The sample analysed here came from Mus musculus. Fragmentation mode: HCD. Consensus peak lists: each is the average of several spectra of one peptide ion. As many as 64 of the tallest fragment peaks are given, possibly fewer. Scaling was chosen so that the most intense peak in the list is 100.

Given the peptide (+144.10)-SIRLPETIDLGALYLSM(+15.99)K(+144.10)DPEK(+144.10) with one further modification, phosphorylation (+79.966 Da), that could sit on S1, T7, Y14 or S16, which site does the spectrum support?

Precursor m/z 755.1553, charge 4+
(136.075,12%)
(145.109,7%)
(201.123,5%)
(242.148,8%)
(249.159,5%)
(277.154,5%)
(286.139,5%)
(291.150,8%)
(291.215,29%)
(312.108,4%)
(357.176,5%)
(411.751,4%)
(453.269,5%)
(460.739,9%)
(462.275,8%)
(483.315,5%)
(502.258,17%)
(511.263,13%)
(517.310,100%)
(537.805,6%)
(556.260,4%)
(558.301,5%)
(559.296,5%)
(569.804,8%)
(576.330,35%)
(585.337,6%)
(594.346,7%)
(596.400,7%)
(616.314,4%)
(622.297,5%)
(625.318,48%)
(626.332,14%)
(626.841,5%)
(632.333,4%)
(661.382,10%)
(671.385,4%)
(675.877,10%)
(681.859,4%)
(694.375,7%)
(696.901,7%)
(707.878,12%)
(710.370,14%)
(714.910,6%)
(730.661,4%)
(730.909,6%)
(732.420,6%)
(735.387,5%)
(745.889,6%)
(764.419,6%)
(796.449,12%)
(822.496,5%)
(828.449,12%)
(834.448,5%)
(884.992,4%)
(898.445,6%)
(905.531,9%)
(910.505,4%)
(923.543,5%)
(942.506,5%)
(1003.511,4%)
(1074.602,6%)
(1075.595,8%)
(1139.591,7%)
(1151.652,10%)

Localization to S1 is in line with b3^2+ at 291.150, b6^2+ at 460.739 and b4 at 694.375; localization to T7 is not. Compatible with b7^2+ at 511.263, b9^2+ at 625.318 and b11^2+ at 710.370: S1. Not compatible: Y14. There is a fit between b7^2+ at 511.263, b9^2+ at 625.318 and b11^2+ at 710.370 and S1, and none between b7^2+ at 511.263, b9^2+ at 625.318 and b11^2+ at 710.370 and S16. Modification site S1, peptide (+144.10)-S(+79.97)IRLPETIDLGALYLSM(+15.99)K(+144.10)DPEK(+144.10).

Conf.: confident, 99%
Fragment annotation: 136.08: immonium Y, 145.11: whole tag, 201.12: internal LS, 242.15: internal LGA, 249.16: internal LY-CO, 277.15: internal LY, 286.14: internal DLG, 291.15: b3^2+, 291.22: y1, 312.11: b1, 357.18: internal DLGA, 411.75: b6-H3PO4^2+, 460.74: b6^2+, 462.28: b7-H3PO4^2+, 483.32: b3-H3PO4, 502.26: b7-H2O^2+, 511.26: b7^2+, 517.31: y3, 537.81: y7-CH4SO^2+, 556.26: internal PETID, 559.30: b8-NH3^2+, 569.80: y7^2+, 576.33: b9-H3PO4^2+, 596.40: b4-H3PO4, 616.31: b9-H2O^2+, 622.30: internal SM(+15.99)K(+144.10)D, 625.32: b9^2+, 632.33: y4, 661.38: b11-H3PO4^2+, 675.88: y9-CH4SO^2+, 681.86: b10^2+, 694.38: b4, 696.90: b12-H3PO4^2+, 707.88: y9^2+, 710.37: b11^2+, 730.66: precursor-H3PO4^4+, 730.91: precursor-H3PO4^4+ isotope, 732.42: y10-CH4SO^2+, 745.89: b12^2+, 764.42: y10^2+, 796.45: y12-CH4SO^2+, 822.50: b6-H3PO4, 828.45: y12^2+, 884.99: y13^2+, 910.51: y14-CH4SO^2+, 923.54: b7-H3PO4, 942.51: y14^2+, 1003.51: b7-H2O, 1074.60: y7-CH4SO, 1151.65: b9-H3PO4